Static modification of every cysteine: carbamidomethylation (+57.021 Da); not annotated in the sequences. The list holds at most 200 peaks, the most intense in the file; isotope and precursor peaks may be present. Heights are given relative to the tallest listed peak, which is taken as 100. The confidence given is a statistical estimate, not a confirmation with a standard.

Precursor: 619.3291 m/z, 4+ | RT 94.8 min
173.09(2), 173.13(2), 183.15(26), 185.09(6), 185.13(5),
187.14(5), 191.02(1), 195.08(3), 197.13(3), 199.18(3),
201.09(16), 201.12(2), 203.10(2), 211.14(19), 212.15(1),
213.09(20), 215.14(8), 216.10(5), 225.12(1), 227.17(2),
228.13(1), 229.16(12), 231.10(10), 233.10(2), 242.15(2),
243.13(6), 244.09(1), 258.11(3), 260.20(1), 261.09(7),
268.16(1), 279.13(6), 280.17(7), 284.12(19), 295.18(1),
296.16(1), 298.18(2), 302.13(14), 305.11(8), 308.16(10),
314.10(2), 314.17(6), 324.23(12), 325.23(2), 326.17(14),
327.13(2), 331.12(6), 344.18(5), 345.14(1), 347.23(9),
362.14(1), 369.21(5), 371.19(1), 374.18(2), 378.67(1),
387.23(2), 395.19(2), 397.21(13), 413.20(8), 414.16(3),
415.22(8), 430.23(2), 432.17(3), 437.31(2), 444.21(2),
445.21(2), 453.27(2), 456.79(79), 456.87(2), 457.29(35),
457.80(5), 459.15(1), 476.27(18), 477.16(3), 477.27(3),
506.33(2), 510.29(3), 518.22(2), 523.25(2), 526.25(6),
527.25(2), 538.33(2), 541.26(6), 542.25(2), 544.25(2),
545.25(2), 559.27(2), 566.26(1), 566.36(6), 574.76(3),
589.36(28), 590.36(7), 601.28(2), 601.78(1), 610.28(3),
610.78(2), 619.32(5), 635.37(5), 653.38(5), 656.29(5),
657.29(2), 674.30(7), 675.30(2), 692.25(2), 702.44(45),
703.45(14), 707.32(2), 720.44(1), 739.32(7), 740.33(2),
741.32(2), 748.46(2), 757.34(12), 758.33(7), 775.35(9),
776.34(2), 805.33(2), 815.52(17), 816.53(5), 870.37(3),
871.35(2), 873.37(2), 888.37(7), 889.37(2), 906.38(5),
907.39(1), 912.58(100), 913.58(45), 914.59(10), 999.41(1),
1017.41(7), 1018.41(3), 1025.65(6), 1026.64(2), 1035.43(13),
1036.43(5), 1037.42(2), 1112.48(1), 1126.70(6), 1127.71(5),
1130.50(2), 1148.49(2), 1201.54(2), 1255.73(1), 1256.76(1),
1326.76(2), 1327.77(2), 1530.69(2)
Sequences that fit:
* ETLSQDTMELAETIPLLIESIK [99%]
Modifications: none
Elemental formula: C108H184N24O39S
Precursor mass error: -0.0 ppm
Protein: Talin-2 (PSYICH_LOCUS14856, A0A9P0D632)
Protein positions: 969-990
Species: Psylliodes chrysocephalus
Neutral mass: 2473.287 Da
Order taken from the database: E1-T2, S4-Q5, L10-E12, T13-I14, I21-K22
Peak annotations:
internal-AE-CO 173.09
internal-LS-CO 173.13
internal-IP-CO 183.15
internal-LA 185.13
internal-TL-CO 187.14
internal-TL-H2O 197.13
internal-LL-CO 199.18
internal-AE 201.09
internal-LS 201.12
a(2) 203.10
internal-IP 211.14
internal-IP 13C 212.15
b(2)-H2O 213.09
internal-TL 215.14
internal-SQ 216.10
internal-EL-H2O 225.12
internal-LL 227.17
b(2) 231.10
internal-TM 233.10
internal-EL 243.13
internal-QD 244.09
y(2) 260.20
internal-ME 261.09
internal-AET-H2O 284.12
y(5)²⁺ 295.18
internal-ELA-H2O 296.16
internal-AET 302.13
internal-ELA 314.17
internal-IPL 324.23
internal-IPL 13C 325.23
b(3)-H2O 326.17
internal-QDT-H2O 327.13
internal-SQD 331.12
b(3) 344.18
internal-QDT 345.14
y(3) 347.23
internal-TME 362.14
internal-MEL 374.18
b(4)-H2O 413.20
internal-LAET 415.22
internal-TLSQ 430.23
internal-SQDT 432.17
internal-IPLL 437.31
internal-LSQD 444.21
internal-MELA 445.21
y(8)²⁺ 456.79
y(8)²⁺ 13C 457.29
y(8)²⁺ 13C2 457.80
y(4) 476.27
internal-DTME 477.16
y(4) 13C 477.27
b(5)-H2O 541.26
b(5)-NH3 542.25
b(5) 559.27
internal-PLLIE 566.36
y(5) 589.36
y(5) 13C 590.36
precursor⁴⁺ 619.32
internal-PLLIES 653.38
b(6)-H2O 656.29
b(6)-H2O 13C 657.29
b(6) 674.30
b(6) 13C 675.30
y(6) 702.44
y(6) 13C 703.45
y(13)²⁺ 720.44
b(7)-H2O 757.34
b(7) 775.35
y(7) 815.52
y(7) 13C 816.53
b(8)-H2O 888.37
b(8)-H2O 13C 889.37
b(8) 906.38
b(8) 13C 907.39
y(8) 912.58
y(8) 13C 913.58
y(8) 13C2 914.59
b(9)-H2O 1017.41
b(9)-H2O 13C 1018.41
b(9) 1035.43
b(9) 13C 1036.43
y(10) 1126.70
y(10) 13C 1127.71
b(10)-H2O 1130.50
b(11)-H2O 1201.54

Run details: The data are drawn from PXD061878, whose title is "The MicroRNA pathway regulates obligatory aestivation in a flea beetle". The analysed material came from Psylliodes chrysocephalus. The sample: material: whole body, adult females (pool of 4). Cleaved with trypsin. Spectra were recorded on Q Exactive using HCD fragmentation.